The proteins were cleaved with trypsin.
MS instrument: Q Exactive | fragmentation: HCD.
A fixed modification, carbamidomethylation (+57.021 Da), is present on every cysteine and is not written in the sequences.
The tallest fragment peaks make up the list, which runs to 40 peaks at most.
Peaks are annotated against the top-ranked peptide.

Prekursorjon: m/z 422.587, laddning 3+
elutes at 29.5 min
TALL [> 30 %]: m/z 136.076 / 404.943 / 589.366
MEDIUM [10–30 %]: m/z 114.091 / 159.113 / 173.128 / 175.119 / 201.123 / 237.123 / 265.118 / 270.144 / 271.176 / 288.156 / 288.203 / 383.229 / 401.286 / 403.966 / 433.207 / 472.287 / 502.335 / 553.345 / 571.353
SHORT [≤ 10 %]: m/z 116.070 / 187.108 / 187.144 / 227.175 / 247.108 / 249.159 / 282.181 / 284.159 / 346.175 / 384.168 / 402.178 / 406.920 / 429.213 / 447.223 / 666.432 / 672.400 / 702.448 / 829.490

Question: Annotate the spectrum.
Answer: 175.119 is y(1) | 288.203 is y(2) | 401.286 is y(3) | 502.335 is y(4) | 589.366 is y(5) | 702.448 is y(6) | 201.123 is b(2) | 271.176 is y(2)-17 | 571.353 is y(5)-18 | 282.181 is b(3)-18 | 383.229 is b(4)-18 | 173.128 is a(2) | 159.113 is internal-SV-28 | 187.108 is internal-SV | 227.175 is internal-LI | 237.123 is internal-TY-28 | 247.108 is internal-TY-18 | 265.118 is internal-TY | 270.144 is internal-SVT-18 | 288.156 is internal-SVT | 136.076 is Y immonium

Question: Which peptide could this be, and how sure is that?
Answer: ISVTYISTLIR
Confidence: firm

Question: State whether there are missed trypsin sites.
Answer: There are none.

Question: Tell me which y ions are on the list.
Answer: y1, y2, y3, y4, y5 and y6.